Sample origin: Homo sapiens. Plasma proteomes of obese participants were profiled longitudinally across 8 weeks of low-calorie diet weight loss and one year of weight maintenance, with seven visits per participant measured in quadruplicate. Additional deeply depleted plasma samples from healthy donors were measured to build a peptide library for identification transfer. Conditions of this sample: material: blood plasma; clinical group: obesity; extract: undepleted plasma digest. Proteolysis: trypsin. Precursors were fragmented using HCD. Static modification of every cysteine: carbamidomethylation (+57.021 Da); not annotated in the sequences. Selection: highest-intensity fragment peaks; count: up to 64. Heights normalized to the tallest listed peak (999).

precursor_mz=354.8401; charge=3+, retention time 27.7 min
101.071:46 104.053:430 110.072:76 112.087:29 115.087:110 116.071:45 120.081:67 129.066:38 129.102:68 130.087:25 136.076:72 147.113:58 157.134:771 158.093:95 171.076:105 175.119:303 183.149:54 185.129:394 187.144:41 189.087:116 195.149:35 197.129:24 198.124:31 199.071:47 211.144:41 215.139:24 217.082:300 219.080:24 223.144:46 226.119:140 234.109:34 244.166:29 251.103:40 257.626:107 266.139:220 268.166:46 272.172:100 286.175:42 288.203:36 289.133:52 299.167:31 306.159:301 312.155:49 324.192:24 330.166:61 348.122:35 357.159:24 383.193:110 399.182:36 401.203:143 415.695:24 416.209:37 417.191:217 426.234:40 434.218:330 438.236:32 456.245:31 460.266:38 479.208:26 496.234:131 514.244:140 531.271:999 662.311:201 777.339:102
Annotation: y1 (175.119); y2 (306.159); y3 (434.218); y4 (531.271); y4^2+ (266.139); y5 (662.311); y6 (777.339); y8^2+ (496.234); b2 (185.129); b3 (286.175); b4 (401.203); y1-NH3 (158.093); y2-NH3 (289.133); y3-H2O (416.209); y3-NH3 (417.191); y4-NH3 (514.244); y4-NH3^2+ (257.626); b3-H2O (268.166); b4-H2O (383.193); a2 (157.134); int. LT-CO (187.144); int. TD-CO (189.087); int. LT-H2O (197.129); int. PQ-CO (198.124); int. TD-H2O (199.071); int. LT (215.139); int. TD (217.082); int. PQ (226.119); int. LTD-H2O (312.155); int. LTD (330.166); int. TDM (348.122); int. MPQ (357.159); immonium Q (101.071); immonium M (104.053); immonium R-NH3 (112.087)
Best hit: ALTDMPQMR [99%]
Mods: none | Precursor mass error: -1.2 ppm | Explained intensity: 82% | Bonds covered: 8 of 8 | Neutral mass: 1061.498 Da | Residues the ladder does not order: none